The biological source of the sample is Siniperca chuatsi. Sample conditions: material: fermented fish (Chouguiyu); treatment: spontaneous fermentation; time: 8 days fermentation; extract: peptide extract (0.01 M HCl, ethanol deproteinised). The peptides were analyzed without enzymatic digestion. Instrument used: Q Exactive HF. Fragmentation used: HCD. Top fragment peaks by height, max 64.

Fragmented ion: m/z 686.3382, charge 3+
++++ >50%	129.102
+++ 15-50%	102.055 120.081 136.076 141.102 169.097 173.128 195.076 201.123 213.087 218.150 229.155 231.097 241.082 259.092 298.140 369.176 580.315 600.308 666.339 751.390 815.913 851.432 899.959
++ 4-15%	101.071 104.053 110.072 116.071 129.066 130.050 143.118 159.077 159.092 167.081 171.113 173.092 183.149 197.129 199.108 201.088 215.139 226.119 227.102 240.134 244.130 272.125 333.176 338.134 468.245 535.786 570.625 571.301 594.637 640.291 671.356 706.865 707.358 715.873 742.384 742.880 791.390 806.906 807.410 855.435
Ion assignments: 218.15 = y2 +KA; 333.18 = y3 +D; 580.32 = y9++; 666.34 = y11++ +GD; 715.87 = y12++ +V; 751.39 = y13++ +A; 815.91 = y14++ +E; 851.43 = y15++ +A; 899.96 = y16++ +P; 600.31 = y16+++; 259.09 = b2 +EE; 201.12 = y2-NH3; 706.87 = y12-H2O++; 707.36 = y12-NH3++; 742.38 = y13-H2O++; 742.88 = y13-NH3++; 806.91 = y14-H2O++; 241.08 = b2-H2O; 338.13 = b3-H2O; 102.06 = a1; 231.10 = a2; 272.13 = AEA internal; 298.14 = EPA internal; 369.18 = PAEA internal; 468.25 = PAEAV internal; 159.09 = imm. W; 807.41 = y14-H2O++ iso1
Ranked matches:
* EEPAEAVGDWRKNIEDKA | 99%
Modifications: none
Calculated mass: 2055.9861 Da
Error: +3.2 ppm
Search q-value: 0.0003
From protein: Troponin I (B9VJM2)
Measured neutral mass: 2055.993 Da